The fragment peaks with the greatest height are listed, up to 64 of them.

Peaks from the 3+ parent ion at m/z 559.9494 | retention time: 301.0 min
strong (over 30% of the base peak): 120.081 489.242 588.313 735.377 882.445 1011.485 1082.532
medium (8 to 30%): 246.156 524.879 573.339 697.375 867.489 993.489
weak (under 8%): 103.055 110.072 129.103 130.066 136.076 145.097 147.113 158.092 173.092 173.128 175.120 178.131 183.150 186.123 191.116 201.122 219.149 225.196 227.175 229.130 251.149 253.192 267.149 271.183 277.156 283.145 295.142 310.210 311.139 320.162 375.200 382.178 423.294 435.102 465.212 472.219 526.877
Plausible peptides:
- TAFYLAEFFVNEAR | 99%
Elemental formula: C80H112N18O22; Theoretical neutral mass: 1676.8199 Da; Precursor mass error: +3.9 ppm; Share of listed intensity explained: 81%; Bond coverage: 11 of 13; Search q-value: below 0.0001; Protein's organism: Homo sapiens
Fragment assignments: y5+ at 588.313; y6+ at 735.377; y4+ at 489.242; y7+ at 882.445; y8+ at 1011.485; y9+ at 1082.532; immonium F at 120.081; y8-H2O+ at 993.489; y2+ at 246.156; y1+ at 175.120; internal FY-CO at 283.145; y4-NH3+ at 472.219; internal FY at 311.139; b3+ at 320.162; b4-H2O+ at 465.212; a2+ at 145.097; y3+ at 375.200; internal AFY at 382.178; b2+ at 173.092; immonium Y at 136.076; y2-NH3+ at 229.130; internal YL at 277.156; y1-NH3+ at 158.092

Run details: Species in the dataset: Homo sapiens and Toxoplasma gondii RH. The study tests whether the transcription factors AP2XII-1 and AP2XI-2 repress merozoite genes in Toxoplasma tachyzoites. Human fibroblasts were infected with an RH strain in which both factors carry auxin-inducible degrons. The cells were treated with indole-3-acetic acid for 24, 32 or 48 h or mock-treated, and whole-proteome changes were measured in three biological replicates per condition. Sample conditions: strain: RH AP2XII-1 mAID / AP2XI-2 mAID; material: infected human foreskin fibroblast cells; genotype: AP2XII-1 and AP2XI-2 conditional double knockdown (auxin-inducible degron); treatment: indole-3-acetic acid (AP2 depletion); time: 48 h; medium: DMEM with 10% fetal bovine serum. Proteins were subjected to digestion with trypsin. The peptides were measured on Q Exactive HF.